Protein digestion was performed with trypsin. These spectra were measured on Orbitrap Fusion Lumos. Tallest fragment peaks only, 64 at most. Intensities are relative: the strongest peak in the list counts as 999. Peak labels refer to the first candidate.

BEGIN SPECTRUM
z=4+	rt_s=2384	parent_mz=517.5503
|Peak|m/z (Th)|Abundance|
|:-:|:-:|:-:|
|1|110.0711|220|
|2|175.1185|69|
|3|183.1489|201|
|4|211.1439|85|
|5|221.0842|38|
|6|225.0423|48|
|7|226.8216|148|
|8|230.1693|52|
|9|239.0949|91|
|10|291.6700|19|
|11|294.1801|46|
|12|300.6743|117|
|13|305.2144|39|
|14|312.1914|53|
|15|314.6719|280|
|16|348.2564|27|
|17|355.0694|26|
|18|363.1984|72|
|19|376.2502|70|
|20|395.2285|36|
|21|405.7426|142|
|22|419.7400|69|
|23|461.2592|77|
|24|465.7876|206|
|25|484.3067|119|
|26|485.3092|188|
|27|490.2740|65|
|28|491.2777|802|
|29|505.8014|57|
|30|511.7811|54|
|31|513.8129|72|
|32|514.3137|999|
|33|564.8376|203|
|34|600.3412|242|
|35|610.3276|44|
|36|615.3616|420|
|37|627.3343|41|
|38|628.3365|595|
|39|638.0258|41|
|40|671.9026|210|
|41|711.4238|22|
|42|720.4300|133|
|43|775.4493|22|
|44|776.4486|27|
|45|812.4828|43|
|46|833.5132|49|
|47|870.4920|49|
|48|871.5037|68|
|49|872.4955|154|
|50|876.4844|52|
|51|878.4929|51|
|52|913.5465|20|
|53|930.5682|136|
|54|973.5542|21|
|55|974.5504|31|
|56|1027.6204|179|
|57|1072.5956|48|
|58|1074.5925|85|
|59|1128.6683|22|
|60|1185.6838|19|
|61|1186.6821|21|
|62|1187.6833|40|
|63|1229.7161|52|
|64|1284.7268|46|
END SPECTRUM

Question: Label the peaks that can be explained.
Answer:
y1 +R: 175.1185
y4 +PK(+304.21)E: 833.5132
y5 +P: 930.5682
y5²⁺: 465.7876
y6 +P: 1027.6204
y6²⁺: 514.3137
y7 +T: 1128.6683
y7²⁺: 564.8376
y8 +T: 1229.7161
y8²⁺: 615.3616
y9²⁺ +L: 671.9026
y10²⁺ +P: 720.4300
b1 +(+304.21)-A: 376.2502
b2 +D: 491.2777
b3 +H: 628.3365
b3²⁺: 314.6719
b4²⁺ +P: 363.1984
b5²⁺ +L: 419.7400
y5-NH3: 913.5465
y6-NH3²⁺: 505.8014
y10-H2O²⁺: 711.4238
b3-H2O: 610.3276
b6-H2O²⁺: 461.2592
b7-H2O²⁺: 511.7811
a1: 348.2564
a3: 600.3412
internal PL-CO: 183.1489
internal PL: 211.1439
internal PLT-H2O: 294.1801
internal PLT: 312.1914
imm. H: 110.0711
tag ion: 305.2144

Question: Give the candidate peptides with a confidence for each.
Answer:
1) (+304.21)-ADHPLTTPPPK(+304.21)ER - 99%

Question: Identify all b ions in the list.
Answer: b1, b2, b3, b4 and b5.

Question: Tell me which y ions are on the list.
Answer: y1, y4, y5, y6, y7, y8, y9 and y10.